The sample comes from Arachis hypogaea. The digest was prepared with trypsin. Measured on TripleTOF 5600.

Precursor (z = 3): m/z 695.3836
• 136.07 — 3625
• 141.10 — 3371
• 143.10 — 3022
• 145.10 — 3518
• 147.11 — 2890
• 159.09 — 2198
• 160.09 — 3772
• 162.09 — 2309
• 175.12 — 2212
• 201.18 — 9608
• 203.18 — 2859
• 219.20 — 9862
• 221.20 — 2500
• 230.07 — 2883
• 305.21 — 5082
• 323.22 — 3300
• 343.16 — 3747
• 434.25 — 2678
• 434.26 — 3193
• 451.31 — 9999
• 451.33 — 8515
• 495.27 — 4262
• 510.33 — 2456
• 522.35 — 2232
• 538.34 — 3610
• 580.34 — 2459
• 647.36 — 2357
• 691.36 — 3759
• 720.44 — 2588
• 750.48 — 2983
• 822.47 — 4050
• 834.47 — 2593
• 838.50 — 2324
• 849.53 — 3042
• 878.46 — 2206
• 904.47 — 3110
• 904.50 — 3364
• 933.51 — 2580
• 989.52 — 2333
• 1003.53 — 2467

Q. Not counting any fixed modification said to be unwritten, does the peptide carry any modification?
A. Yep: an iTRAQ 8-plex tag on the N-terminus, oxidation on M7 and an iTRAQ 8-plex tag on K13.

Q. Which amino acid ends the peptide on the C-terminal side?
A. It is lysine (K).

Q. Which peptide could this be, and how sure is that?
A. {"[iTRAQ8plex]-EQELNAM[Oxidation]VVEGIK[iTRAQ8plex]": "confident, 99%"}

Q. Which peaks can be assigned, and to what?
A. 451.31: y1; 750.48: y4; 849.53: y5; 434.25: b1; 691.36: b3; 989.52: b6; 305.21: tag ion

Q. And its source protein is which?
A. Uncharacterized protein (Ahy_A04g017756, A0A445DBY4), residues 258 to 270.

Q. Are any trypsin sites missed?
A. There are none.